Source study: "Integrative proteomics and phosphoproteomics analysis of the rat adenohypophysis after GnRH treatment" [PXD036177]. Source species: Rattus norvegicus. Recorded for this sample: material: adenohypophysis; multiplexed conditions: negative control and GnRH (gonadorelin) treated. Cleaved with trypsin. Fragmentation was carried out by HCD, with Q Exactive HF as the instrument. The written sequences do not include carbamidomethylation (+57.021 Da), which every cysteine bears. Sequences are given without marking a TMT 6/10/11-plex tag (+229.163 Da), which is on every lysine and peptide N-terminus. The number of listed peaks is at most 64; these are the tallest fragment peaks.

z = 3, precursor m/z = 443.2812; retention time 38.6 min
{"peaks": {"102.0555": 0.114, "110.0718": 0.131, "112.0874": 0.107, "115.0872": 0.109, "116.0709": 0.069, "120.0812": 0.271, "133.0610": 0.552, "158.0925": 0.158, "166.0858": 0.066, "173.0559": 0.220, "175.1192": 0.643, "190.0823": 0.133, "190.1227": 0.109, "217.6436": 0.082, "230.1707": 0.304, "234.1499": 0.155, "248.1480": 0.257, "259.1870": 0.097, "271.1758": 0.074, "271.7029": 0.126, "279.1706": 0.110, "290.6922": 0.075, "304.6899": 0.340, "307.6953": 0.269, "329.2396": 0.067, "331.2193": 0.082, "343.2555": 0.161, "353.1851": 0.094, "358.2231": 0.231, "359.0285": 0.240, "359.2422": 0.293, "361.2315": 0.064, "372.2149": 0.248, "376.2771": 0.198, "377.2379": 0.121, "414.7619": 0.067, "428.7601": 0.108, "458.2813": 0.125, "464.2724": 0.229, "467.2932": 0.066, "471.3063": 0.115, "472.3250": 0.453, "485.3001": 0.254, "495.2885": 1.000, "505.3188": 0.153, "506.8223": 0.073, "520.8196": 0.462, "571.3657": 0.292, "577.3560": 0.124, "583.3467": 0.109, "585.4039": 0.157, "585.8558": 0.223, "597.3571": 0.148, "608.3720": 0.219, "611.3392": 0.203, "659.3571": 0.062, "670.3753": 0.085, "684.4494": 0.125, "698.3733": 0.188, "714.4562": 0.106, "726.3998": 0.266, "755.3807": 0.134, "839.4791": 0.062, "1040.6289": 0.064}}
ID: LRDEILALR (moderate); or VERLEIALR (very low)
More than one peptide fits the precursor and some of the fragments.
What each peak is for the leading candidate: 102.0555 (Imm-E); 112.0874 (Imm-R-NH3); 158.0925 (y1-NH3); 175.1192 (y1); 230.1707 (tag ion); 271.1758 (y2-NH3); 307.6953 (b3^2); 343.2555 (b1); 359.2422 (y3); 372.2149 (b4^2); 428.7601 (b5^2); 472.3250 (y4); 485.3001 (b6^2); 520.8196 (b7^2); 577.3560 (b8^2); 585.4039 (y5); 597.3571 (b3-NH3); 714.4562 (y6); 726.3998 (b4-NH3); 839.4791 (b5-NH3); 1040.6289 (b7)